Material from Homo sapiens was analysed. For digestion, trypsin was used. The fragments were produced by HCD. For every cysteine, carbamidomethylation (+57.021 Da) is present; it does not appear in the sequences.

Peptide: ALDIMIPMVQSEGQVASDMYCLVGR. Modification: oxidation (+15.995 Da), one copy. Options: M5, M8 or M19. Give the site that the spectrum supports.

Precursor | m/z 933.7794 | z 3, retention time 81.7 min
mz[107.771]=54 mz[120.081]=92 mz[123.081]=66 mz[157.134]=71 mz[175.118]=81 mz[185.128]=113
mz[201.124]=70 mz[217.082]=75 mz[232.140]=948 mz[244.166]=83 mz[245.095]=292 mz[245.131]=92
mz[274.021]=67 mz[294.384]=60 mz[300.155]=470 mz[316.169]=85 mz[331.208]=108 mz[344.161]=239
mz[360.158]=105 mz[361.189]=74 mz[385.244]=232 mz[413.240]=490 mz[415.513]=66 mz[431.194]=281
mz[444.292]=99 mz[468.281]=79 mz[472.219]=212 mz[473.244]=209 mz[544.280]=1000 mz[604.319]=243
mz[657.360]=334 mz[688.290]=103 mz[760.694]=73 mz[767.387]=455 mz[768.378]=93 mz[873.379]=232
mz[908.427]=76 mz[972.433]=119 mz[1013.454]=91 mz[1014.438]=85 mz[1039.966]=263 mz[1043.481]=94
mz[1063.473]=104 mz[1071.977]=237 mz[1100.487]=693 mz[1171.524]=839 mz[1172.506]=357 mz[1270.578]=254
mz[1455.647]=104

Localized to M8: ALDIMIPM[Oxidation]VQSEGQVASDMYCLVGR. Ion evidence (b5 at 544.280, b6 at 657.360 and y19^2 at 1071.977) fits M8, not M5. Placement on M8 fits y9 at 1100.487, y10 at 1171.524 and y11 at 1270.578; placement on M19 does not.

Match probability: 99%
Annotated peaks: 157.134 is a2, 175.118 is y1, 185.128 is b2, 217.082 is int. SE, 232.140 is y2, 245.095 is int. PM[Oxidation], 245.131 is int. IM, 300.155 is b3, 331.208 is y3, 344.161 is int. PM[Oxidation]V, 360.158 is int. DIM, 385.244 is a4, 413.240 is b4, 444.292 is y4, 472.219 is int. PM[Oxidation]VQ, 473.244 is int. LDIM, 544.280 is b5, 604.319 is y5, 657.360 is b6, 767.387 is y6, 1013.454 is y8, 1014.438 is y18-H2O^2, 1063.473 is y19-NH3^2, 1071.977 is y19^2, 1100.487 is y9, 1171.524 is y10, 1270.578 is y11, 1455.647 is y13